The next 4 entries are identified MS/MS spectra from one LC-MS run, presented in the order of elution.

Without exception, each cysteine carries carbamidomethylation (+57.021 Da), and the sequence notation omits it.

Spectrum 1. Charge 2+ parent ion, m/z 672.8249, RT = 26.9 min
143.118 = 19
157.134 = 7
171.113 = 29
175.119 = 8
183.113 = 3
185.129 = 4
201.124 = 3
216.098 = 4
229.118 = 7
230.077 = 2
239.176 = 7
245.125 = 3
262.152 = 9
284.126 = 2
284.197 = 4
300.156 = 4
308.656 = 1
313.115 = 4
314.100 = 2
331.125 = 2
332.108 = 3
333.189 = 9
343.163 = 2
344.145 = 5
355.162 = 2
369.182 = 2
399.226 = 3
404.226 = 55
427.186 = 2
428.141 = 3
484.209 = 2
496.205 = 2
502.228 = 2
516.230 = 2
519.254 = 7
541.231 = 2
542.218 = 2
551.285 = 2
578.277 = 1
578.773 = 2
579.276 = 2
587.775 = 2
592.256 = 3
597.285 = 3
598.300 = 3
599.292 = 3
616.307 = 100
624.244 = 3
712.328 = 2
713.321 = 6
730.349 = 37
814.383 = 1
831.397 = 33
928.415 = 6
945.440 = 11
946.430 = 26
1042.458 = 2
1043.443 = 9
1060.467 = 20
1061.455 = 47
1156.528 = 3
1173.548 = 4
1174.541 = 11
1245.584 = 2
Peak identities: y1 +R (175.12), y2 +S (262.15), y3 +A (333.19), y4 +A (404.23), y5 +D (519.25), y6 +P (616.31), y6 2+ (308.66), y7 +N (730.35), y8 +T (831.40), y9 +N(+0.98) (946.43), y10 +D (1061.46), y11 +I (1174.54), y11 2+ (587.78), y12 +A (1245.58), b2 +VA (171.11), b3 +I (284.20), b4 +D (399.23), y2-NH3 (245.13), y5-NH3 (502.23), y6-H2O (598.30), y7-NH3 (713.32), y9-H2O (928.42), y10-H2O (1043.44), y11-H2O (1156.53), b6-H2O (597.29), a2 (143.12), int AI-CO (157.13), int AI (185.13), int ID-CO (201.12), int TN (216.10), int ID (229.12), int PDA (284.13), int AID (300.16), int N(+0.98)TN-H2O (313.12), int DN(+0.98)T-H2O (314.10), int N(+0.98)TN (331.13), int DN(+0.98)T (332.11), int IDN(+0.98) (344.15), int PDAA (355.16)
Plausible peptides:
1) VAIDN(+0.98)TNPDAASR	almost certain, 99%

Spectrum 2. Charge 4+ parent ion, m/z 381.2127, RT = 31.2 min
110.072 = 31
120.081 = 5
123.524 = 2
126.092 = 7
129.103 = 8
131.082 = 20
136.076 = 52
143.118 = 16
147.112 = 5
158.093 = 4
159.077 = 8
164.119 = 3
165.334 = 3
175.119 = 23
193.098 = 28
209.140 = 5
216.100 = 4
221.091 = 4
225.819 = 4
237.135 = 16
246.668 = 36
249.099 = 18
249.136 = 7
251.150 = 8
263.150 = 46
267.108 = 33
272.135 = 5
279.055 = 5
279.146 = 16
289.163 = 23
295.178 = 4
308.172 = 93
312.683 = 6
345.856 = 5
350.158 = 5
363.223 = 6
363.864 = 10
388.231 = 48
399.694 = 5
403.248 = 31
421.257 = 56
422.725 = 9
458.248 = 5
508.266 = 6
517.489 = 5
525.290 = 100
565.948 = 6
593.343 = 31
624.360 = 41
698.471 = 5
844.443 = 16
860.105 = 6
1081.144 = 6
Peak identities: y1 +R (175.12), y2 +N (289.16), y3 +V (388.23), y4 +H (525.29), y4 2+ (263.15), y5 +V (624.36), y5 2+ (312.68), y7 +GY (844.44), y7 2+ (422.73), y8 2+ +A (458.25), b2 +(+42.01)-KH (308.17), b3 +L (421.26), y1-NH3 (158.09), y2-NH3 (272.14), y4-NH3 (508.27), b3-H2O (403.25), b5-H2O 2+ (295.18), a1 (143.12), int SA-CO (131.08), int SA (159.08), int GY-CO (193.10), int VH-CO (209.14), int SAG (216.10), int GY (221.09), int VH (237.14), int HL (251.15), immonium H (110.07), immonium Y (136.08)
Plausible peptides:
1) (+42.01)-KHLVSAGYVHVNR	almost certain, 99%

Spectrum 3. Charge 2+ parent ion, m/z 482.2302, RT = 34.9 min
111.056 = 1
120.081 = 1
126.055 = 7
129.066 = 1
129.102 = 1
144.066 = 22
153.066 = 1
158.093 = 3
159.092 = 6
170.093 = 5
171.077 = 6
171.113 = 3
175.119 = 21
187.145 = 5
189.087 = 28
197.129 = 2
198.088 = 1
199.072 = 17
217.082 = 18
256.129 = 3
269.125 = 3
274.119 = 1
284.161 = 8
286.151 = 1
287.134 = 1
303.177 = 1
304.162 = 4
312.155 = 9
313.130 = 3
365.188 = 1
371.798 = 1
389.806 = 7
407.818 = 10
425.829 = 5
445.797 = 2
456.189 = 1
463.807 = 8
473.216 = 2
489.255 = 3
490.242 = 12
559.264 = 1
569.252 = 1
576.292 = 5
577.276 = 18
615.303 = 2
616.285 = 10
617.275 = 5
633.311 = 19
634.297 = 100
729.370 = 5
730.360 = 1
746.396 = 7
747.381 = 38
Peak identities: y1 +R (175.12), y2 +Q(+0.98) (304.16), y3 +W (490.24), y4 +S (577.28), y5 +G (634.30), y6 +L (747.38), b2 +DT (217.08), y1-NH3 (158.09), y2-H2O (286.15), y2-NH3 (287.13), y4-H2O (559.26), y5-H2O (616.29), y5-NH3 (617.28), y6-H2O (729.37), y6-NH3 (730.36), y6-H2O 2+ (365.19), b2-H2O (199.07), b3-H2O (312.16), a2 (189.09), int LG (171.11), int SW (274.12), immonium W (159.09)
Plausible peptides:
1) DTLGSWQ(+0.98)R	almost certain, 99%

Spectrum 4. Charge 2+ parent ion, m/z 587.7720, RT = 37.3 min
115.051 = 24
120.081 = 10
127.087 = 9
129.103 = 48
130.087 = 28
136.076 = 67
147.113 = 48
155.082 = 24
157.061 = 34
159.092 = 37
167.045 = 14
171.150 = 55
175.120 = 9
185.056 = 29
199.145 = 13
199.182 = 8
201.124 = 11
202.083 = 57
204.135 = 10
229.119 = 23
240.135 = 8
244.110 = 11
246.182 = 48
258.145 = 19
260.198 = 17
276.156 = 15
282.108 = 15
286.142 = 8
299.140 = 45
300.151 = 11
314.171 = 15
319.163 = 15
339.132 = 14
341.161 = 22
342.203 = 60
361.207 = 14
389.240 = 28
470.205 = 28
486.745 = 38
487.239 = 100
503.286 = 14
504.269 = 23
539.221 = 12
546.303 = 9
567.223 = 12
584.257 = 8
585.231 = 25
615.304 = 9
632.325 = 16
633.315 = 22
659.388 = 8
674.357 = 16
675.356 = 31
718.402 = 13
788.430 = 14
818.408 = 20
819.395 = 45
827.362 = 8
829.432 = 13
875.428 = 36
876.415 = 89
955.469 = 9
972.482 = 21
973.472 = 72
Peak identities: y1 +K (147.11), y2 +E (276.16), y3 +L (389.24), y4 +N(+0.98) (504.27), y5 +E (633.32), y6 +W (819.40), y7 +G (876.42), y8 +P (973.47), y8 2+ (487.24), b2 +SN (202.08), b3 +P (299.14), y1-H2O (129.10), y1-NH3 (130.09), y2-H2O (258.15), y5-H2O (615.30), y8-H2O (955.47), b2-NH3 (185.06), b3-NH3 (282.11), b4-NH3 (339.13), int PG-CO (127.09), int PG (155.08), int N(+0.98)L-CO (201.12), int N(+0.98)L (229.12), int GW (244.11), int PGW (341.16), int PGWE (470.21), int PGWEN(+0.98) (585.23), immonium W (159.09)
Plausible peptides:
1) SNPGWEN(+0.98)LEK	almost certain, 98%

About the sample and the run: The sample under study is from Homo sapiens. Digest: trypsin. Dissociation method: HCD.